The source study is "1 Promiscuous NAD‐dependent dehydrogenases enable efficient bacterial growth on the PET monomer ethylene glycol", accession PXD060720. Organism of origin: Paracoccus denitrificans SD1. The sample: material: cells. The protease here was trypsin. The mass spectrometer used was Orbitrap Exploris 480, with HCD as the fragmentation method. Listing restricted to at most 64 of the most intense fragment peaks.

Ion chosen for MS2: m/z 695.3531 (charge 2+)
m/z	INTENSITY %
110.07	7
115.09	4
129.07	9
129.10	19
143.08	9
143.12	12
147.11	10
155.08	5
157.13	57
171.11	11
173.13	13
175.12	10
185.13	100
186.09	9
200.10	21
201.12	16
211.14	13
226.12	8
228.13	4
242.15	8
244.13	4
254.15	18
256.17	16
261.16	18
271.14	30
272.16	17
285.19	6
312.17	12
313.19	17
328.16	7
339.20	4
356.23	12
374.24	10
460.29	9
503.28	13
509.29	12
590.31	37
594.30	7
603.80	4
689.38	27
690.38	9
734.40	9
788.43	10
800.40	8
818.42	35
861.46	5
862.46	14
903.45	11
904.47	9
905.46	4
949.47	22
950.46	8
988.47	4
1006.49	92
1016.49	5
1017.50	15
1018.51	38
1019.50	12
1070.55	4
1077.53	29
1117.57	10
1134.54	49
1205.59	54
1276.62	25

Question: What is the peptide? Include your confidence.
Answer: IAAGAGMEVSELNK - very high, 99%

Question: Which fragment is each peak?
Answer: 115.09 = int. AA-CO, 129.07 = int. AG, 129.10 = y_1-H2O, 143.08 = int. AA, 147.11 = y_1, 157.13 = a_2, 185.13 = b_2, 186.09 = int. GAG, 200.10 = int. AAG, 228.13 = int. LN, 244.13 = y_2-NH3, 256.17 = b_3, 261.16 = y_2, 271.14 = int. AAGA, 285.19 = a_4, 313.19 = b_4, 356.23 = y_3-H2O, 374.24 = y_3, 503.28 = y_4, 590.31 = y_5, 594.30 = y_12-H2O 2+, 689.38 = y_6, 800.40 = b_9, 818.42 = y_7, 949.47 = y_8, 988.47 = y_9-H2O, 1006.49 = y_9, 1077.53 = y_10, 1134.54 = y_11, 1205.59 = y_12, 1276.62 = y_13

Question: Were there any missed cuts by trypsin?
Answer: Missed sites: 0.